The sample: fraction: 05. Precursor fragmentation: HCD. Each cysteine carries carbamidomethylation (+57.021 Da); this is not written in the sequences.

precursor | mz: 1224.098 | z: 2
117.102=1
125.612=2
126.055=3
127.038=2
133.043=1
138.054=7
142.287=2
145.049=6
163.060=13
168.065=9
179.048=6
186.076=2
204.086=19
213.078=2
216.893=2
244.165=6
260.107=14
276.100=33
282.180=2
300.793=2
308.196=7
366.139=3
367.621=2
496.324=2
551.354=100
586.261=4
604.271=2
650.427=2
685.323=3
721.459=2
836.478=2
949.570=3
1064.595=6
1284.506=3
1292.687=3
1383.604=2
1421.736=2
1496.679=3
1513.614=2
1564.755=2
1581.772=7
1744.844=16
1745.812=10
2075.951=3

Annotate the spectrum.
244.165 = y2 +PK, 551.354 = y5 +PPL, 650.427 = y6 +V, 721.459 = y7 +A, 836.478 = y8 +D, 949.570 = y9 +I, 1064.595 = y10 +D, 1292.687 = y12 +EV, 1421.736 = y13 +E, 1581.772 = y14 +C, 1744.844 = y15 +Y, 260.107 = b2 +VC, 604.271 = b6, 1284.506 = b11, 1383.604 = b12 +V, 1564.755 = y14-NH3, 586.261 = b6-H2O, 685.323 = b7-H2O, 308.196 = int(PPL), 133.043 = imm C(cam)

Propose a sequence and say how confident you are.
- VCLSGSVYCEEVDIDAVPPLPK 99%

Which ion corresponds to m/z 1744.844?
Peak at m/z 1744.844, assigned y15: the last 15 residues (YCEEVDIDAVPPLPK), charge 1+.

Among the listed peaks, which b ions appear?
b2, b6, b11 and b12.

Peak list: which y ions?
y2, y5, y6, y7, y8, y9, y10, y12, y13, y14 and y15.